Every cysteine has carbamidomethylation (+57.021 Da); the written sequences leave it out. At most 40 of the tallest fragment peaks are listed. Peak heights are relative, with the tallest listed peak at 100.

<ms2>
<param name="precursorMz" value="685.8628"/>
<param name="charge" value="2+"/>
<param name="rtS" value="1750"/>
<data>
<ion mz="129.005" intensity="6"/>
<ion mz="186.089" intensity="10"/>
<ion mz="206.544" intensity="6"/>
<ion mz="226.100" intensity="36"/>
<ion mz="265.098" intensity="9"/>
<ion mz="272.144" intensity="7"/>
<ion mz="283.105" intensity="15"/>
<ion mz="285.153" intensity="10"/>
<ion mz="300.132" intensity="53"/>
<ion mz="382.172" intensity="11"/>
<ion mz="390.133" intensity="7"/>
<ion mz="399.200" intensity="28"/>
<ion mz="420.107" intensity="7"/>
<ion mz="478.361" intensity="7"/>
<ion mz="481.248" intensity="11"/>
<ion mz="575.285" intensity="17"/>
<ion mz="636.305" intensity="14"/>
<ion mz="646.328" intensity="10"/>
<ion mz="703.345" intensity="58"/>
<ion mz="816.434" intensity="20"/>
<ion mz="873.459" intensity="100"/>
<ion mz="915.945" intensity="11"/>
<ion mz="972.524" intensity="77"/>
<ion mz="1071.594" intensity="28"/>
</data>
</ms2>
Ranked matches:
* NGQVVGIGAGQQSR	secure
PTMs: none | Chemical formula: C55H95N21O20 | Intensity explained: 79% | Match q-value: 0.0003 | Order taken from the database: N1-Q3, G10-R14
Fragment assignments:
| m/z | ion |
|---|---|
| 186.089 | int GQ |
| 283.105 | b3-NH3 |
| 300.132 | b3 |
| 382.172 | b4-NH3 |
| 399.200 | b4 |
| 481.248 | b5-NH3 |
| 575.285 | y5 |
| 646.328 | y6 |
| 703.345 | y7 |
| 816.434 | y8 |
| 873.459 | y9 |
| 972.524 | y10 |
| 1071.594 | y11 |

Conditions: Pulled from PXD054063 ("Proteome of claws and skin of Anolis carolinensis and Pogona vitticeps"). The study covers Anolis carolinensis and Pogona vitticeps. Sample conditions: material: back skin. Digestion enzyme: trypsin. Mass spectrometer Orbitrap Exploris 480, fragmentation HCD.